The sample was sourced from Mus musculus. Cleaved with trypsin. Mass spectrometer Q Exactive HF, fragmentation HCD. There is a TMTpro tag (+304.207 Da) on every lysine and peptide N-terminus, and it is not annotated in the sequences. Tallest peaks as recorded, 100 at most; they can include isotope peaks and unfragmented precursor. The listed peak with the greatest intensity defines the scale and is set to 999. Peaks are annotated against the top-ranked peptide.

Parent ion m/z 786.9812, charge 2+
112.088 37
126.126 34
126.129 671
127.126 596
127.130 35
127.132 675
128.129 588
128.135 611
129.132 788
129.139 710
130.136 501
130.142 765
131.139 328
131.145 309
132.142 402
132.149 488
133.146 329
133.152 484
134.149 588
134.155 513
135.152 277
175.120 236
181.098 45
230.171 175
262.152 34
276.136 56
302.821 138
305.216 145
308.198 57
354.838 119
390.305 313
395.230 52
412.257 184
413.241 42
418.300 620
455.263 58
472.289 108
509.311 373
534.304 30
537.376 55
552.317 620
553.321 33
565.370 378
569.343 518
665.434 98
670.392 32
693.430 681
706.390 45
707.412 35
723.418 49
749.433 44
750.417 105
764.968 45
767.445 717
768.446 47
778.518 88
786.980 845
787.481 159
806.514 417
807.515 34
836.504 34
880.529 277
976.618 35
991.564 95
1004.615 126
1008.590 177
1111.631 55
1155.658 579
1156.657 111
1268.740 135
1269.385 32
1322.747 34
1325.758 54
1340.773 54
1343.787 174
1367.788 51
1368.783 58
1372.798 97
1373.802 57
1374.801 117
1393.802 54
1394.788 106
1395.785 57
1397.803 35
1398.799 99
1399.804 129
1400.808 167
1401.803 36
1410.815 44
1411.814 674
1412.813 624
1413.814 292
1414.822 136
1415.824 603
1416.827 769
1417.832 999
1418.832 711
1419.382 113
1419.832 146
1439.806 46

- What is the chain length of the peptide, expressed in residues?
  The peptide is 11 residues long.

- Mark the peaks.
  y1 +R at 175.120, y2 +S at 262.152, y4 +PL at 472.289, y5 +P at 569.343, y6 +T at 670.392, y7 +P at 767.445, y8 +L at 880.529, y9 +Q at 1008.590, y10 +F at 1155.658, b1 +L at 418.300, b2 +F at 565.370, b3 +Q at 693.430, b4 +L at 806.514, b6 +PT at 1004.615, y4-NH3 at 455.263, y5-NH3 at 552.317, y7-H2O at 749.433, y7-NH3 at 750.417, y9-NH3 at 991.564, a1 at 390.305, a2 at 537.376, a3 at 665.434, a4 at 778.518, a6 at 976.618, precursor 2+ at 786.980, internal FQ at 276.136, internal PPL at 308.198, internal PPLS at 395.230, immonium R-NH3 at 112.088, tag ion at 305.216, tag reporter at 126.126, tag reporter at 126.129, tag reporter at 127.126, tag reporter at 127.130, tag reporter at 127.132, tag reporter at 128.129, tag reporter at 128.135, tag reporter at 129.132, tag reporter at 129.139, tag reporter at 130.136, tag reporter at 130.142, tag reporter at 131.139, tag reporter at 131.145, tag reporter at 132.142, tag reporter at 132.149, tag reporter at 133.146, tag reporter at 133.152, tag reporter at 134.149, tag reporter at 134.155, tag reporter at 135.152, y5-NH3 isotope at 553.321, y7 isotope at 768.446, precursor 2+ isotope at 787.481, b4 isotope at 807.515, y10 isotope at 1156.657

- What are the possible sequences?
  1. LFQLPTPPLSR: near certain